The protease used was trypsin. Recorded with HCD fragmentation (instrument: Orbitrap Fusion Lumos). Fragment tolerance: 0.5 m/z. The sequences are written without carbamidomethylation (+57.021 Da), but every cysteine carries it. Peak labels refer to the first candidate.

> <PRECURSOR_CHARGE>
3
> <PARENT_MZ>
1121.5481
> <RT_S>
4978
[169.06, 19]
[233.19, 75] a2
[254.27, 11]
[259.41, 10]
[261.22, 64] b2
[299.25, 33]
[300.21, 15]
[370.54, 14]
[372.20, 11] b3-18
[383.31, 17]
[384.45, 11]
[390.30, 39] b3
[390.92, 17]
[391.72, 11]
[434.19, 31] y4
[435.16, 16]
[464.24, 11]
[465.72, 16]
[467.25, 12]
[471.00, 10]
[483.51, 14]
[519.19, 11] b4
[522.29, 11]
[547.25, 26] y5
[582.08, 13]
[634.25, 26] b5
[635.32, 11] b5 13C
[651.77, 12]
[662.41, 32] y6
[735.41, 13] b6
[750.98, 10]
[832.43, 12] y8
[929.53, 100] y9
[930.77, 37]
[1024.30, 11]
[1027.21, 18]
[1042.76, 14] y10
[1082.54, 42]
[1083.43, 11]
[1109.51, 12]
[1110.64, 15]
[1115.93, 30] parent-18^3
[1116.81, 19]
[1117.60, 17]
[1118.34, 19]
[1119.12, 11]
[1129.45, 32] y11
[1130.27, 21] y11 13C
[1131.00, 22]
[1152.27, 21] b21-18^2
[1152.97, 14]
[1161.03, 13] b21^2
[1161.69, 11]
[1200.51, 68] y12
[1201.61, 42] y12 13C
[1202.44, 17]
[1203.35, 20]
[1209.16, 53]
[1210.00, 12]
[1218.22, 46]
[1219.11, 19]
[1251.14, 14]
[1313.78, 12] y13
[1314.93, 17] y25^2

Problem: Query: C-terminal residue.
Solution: It is lysine (K).

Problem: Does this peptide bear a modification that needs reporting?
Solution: Yes, oxidation on M1.

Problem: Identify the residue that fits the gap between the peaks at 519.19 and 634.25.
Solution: The residue matching the gap of 115.06 is aspartate (D), residue mass 115.03.

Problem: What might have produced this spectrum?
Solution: M[Oxidation]IEEDTEEEEDKASVLGQLASLPGLDLSSLK
Match probability: 99%

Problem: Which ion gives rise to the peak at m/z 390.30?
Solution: m/z 390.30 is assigned as b3, that is, the first 3 residues (MIE), charge 1+.

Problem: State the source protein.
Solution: Complexin-3 (Cplx3, Q8R1B5, Mus musculus), residues 108 to 138.

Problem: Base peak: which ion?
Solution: m/z 929.53: y9, the last 9 residues (PGLDLSSLK), charge 1+.